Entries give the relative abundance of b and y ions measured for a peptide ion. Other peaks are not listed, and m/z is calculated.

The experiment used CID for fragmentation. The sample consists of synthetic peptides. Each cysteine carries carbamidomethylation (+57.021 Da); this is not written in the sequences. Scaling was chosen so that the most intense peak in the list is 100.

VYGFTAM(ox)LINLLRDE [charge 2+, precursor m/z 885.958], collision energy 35
Mz 263.139 Int 3 "b2"
Mz 320.160 Int 5 "b3"
Mz 419.188 Int 77 "y3"
Mz 467.229 Int 4 "b4"
Mz 493.287 Int 1 "y8^2"
Mz 532.273 Int 100 "y4"
Mz 568.277 Int 6 "b5"
Mz 602.324 Int 2 "y10^2"
Mz 639.314 Int 9 "b6"
Mz 645.357 Int 68 "y5"
Mz 652.848 Int 3 "y11^2"
Mz 726.382 Int 9 "y12^2"
Mz 754.893 Int 59 "y13^2"
Mz 759.400 Int 96 "y6"
Mz 786.349 Int 12 "b7"
Mz 812.432 Int 46 "b14^2"
Mz 836.424 Int 16 "y14^2"
Mz 872.484 Int 36 "y7"
Mz 899.433 Int 13 "b8"
Mz 985.568 Int 30 "y8"
Mz 1012.517 Int 44 "b9"
Mz 1126.560 Int 43 "b10"
Mz 1132.603 Int 36 "y9"
Mz 1203.640 Int 41 "y10"
Mz 1239.644 Int 66 "b11"
Mz 1304.688 Int 44 "y11"
Mz 1352.728 Int 55 "b12"
Mz 1451.756 Int 3 "y12"
Mz 1508.829 Int 18 "b13"

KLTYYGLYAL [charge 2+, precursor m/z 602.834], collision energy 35
Mz 203.139 Int 19 "y2"
Mz 242.186 Int 4 "b2"
Mz 343.234 Int 10 "b3"
Mz 363.695 Int 11 "b6^2"
Mz 366.202 Int 25 "y3"
Mz 420.237 Int 3 "b7^2"
Mz 479.286 Int 5 "y4"
Mz 501.768 Int 30 "b8^2"
Mz 506.297 Int 24 "b4"
Mz 536.308 Int 21 "y5"
Mz 537.287 Int 100 "b9^2"
Mz 669.361 Int 34 "b5"
Mz 699.371 Int 23 "y6"
Mz 726.382 Int 6 "b6"
Mz 839.466 Int 71 "b7"
Mz 862.435 Int 12 "y7"
Mz 963.482 Int 7 "y8"
Mz 1002.529 Int 100 "b8"
Mz 1073.567 Int 88 "b9"

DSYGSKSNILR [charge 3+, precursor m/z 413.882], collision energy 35
Mz 175.119 Int 8 "y1"
Mz 203.066 Int 11 "b2"
Mz 288.203 Int 5 "y2"
Mz 366.130 Int 6 "b3"
Mz 401.287 Int 1 "y3"
Mz 437.759 Int 100 "y8^2"
Mz 476.722 Int 2 "b9^2"
Mz 510.183 Int 2 "b5"
Mz 519.291 Int 64 "y9^2"
Mz 602.362 Int 1 "y5"

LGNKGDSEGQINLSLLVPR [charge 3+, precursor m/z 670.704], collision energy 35
Mz 235.640 Int 2 "b5^2"
Mz 242.666 Int 2 "y4^2"
Mz 272.172 Int 48 "y2"
Mz 285.156 Int 3 "b3"
Mz 299.208 Int 2 "y5^2"
Mz 342.724 Int 2 "y6^2"
Mz 371.240 Int 58 "y3"
Mz 401.190 Int 3 "b8^2"
Mz 413.251 Int 3 "b4"
Mz 429.701 Int 4 "b9^2"
Mz 456.287 Int 4 "y8^2"
Mz 470.272 Int 2 "b5"
Mz 484.324 Int 65 "y4"
Mz 493.731 Int 16 "b10^2"
Mz 512.829 Int 9 "y9^2"
Mz 550.273 Int 30 "b11^2"
Mz 576.859 Int 4 "y10^2"
Mz 585.299 Int 10 "b6"
Mz 597.408 Int 41 "y5"
Mz 605.369 Int 8 "y11^2"
Mz 607.294 Int 40 "b12^2"
Mz 663.836 Int 25 "b13^2"
Mz 684.440 Int 74 "y6"
Mz 707.352 Int 16 "b14^2"
Mz 713.407 Int 3 "y13^2"
Mz 763.894 Int 56 "b15^2"
Mz 770.920 Int 5 "y14^2"
Mz 797.524 Int 22 "y7"
Mz 799.431 Int 3 "y15^2"
Mz 801.374 Int 10 "b8"
Mz 820.436 Int 89 "b16^2"
Mz 858.395 Int 6 "b9"
Mz 863.478 Int 4 "y16^2"
Mz 869.970 Int 100 "b17^2"
Mz 911.567 Int 37 "y8"
Mz 918.497 Int 4 "b18^2"
Mz 920.500 Int 2 "y17^2"
Mz 949.010 Int 5 "y18^2"
Mz 986.454 Int 19 "b10"
Mz 1024.651 Int 7 "y9"
Mz 1099.538 Int 9 "b11"
Mz 1152.710 Int 3 "y10"
Mz 1213.581 Int 3 "b12"

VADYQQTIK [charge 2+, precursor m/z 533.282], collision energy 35
Mz 171.113 Int 16 "b2"
Mz 260.197 Int 4 "y2"
Mz 286.140 Int 15 "b3"
Mz 361.245 Int 11 "y3"
Mz 390.716 Int 2 "y6^2"
Mz 448.230 Int 11 "y7^2"
Mz 449.203 Int 11 "b4"
Mz 483.748 Int 18 "y8^2"
Mz 489.303 Int 23 "y4"
Mz 577.262 Int 7 "b5"
Mz 617.362 Int 29 "y5"
Mz 705.320 Int 7 "b6"
Mz 780.425 Int 22 "y6"
Mz 806.368 Int 3 "b7"
Mz 895.452 Int 100 "y7"
Mz 919.452 Int 11 "b8"
Mz 966.489 Int 17 "y8"

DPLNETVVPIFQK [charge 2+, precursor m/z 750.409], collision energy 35
Mz 275.171 Int 2 "y2"
Mz 326.171 Int 6 "b3"
Mz 422.240 Int 13 "y3"
Mz 440.214 Int 7 "b4"
Mz 530.805 Int 3 "y9^2"
Mz 535.324 Int 2 "y4"
Mz 569.257 Int 19 "b5"
Mz 632.377 Int 100 "y5"
Mz 644.369 Int 2 "y11^2"
Mz 670.304 Int 11 "b6"
Mz 692.895 Int 6 "y12^2"
Mz 731.445 Int 49 "y6"
Mz 769.373 Int 23 "b7"
Mz 830.513 Int 21 "y7"
Mz 868.441 Int 60 "b8"
Mz 931.561 Int 31 "y8"
Mz 1060.604 Int 19 "y9"
Mz 1078.578 Int 10 "b10"
Mz 1174.647 Int 20 "y10"
Mz 1225.646 Int 3 "b11"
Mz 1287.731 Int 2 "y11"
Mz 1353.705 Int 2 "b12"

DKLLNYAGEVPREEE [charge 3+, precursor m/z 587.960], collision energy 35
Mz 330.153 Int 13 "y5^2"
Mz 357.213 Int 1 "b3"
Mz 374.205 Int 2 "b6^2"
Mz 379.688 Int 6 "y6^2"
Mz 409.724 Int 7 "b7^2"
Mz 438.235 Int 1 "b8^2"
Mz 470.297 Int 5 "b4"
Mz 472.720 Int 6 "y8^2"
Mz 502.756 Int 15 "b9^2"
Mz 508.238 Int 2 "y9^2"
Mz 552.290 Int 87 "b10^2"
Mz 562.247 Int 1 "y4"
Mz 646.791 Int 4 "y11^2"
Mz 659.299 Int 100 "y5"
Mz 743.388 Int 3 "b13^2"
Mz 747.404 Int 4 "b6"
Mz 758.368 Int 9 "y6"
Mz 759.875 Int 5 "y13^2"
Mz 807.910 Int 8 "b14^2"
Mz 818.441 Int 4 "b7"
Mz 887.411 Int 2 "y7"
Mz 944.432 Int 8 "y8"
Mz 1004.505 Int 13 "b9"
Mz 1103.573 Int 5 "b10"

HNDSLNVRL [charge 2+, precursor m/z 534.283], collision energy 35
Mz 251.161 Int 1 "y4^2"
Mz 252.109 Int 43 "b2"
Mz 284.130 Int 1 "b5^2"
Mz 288.203 Int 11 "y2"
Mz 367.136 Int 19 "b3"
Mz 387.271 Int 7 "y3"
Mz 390.685 Int 2 "b7^2"
Mz 454.168 Int 8 "b4"
Mz 465.754 Int 2 "y8^2"
Mz 468.736 Int 54 "b8^2"
Mz 501.314 Int 18 "y4"
Mz 567.252 Int 3 "b5"
Mz 614.398 Int 9 "y5"
Mz 681.295 Int 8 "b6"
Mz 701.430 Int 47 "y6"
Mz 780.363 Int 7 "b7"
Mz 816.457 Int 90 "y7"
Mz 930.500 Int 100 "y8"
Mz 936.465 Int 1 "b8"

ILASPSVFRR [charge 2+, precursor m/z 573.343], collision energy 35
Mz 175.119 Int 24 "y1"
Mz 227.175 Int 63 "b2"
Mz 298.213 Int 22 "b3"
Mz 331.220 Int 6 "y2"
Mz 332.698 Int 4 "y5^2"
Mz 381.224 Int 58 "y6^2"
Mz 385.245 Int 17 "b4"
Mz 424.741 Int 59 "y7^2"
Mz 460.259 Int 100 "y8^2"
Mz 478.288 Int 21 "y3"
Mz 482.297 Int 18 "b5"
Mz 486.287 Int 7 "b9^2"
Mz 516.801 Int 90 "y9^2"
Mz 664.389 Int 11 "y5"
Mz 668.398 Int 23 "b7"
Mz 761.442 Int 74 "y6"
Mz 815.466 Int 3 "b8"
Mz 848.474 Int 19 "y7"
Mz 919.511 Int 43 "y8"
Mz 971.567 Int 61 "b9"
Mz 1032.595 Int 4 "y9"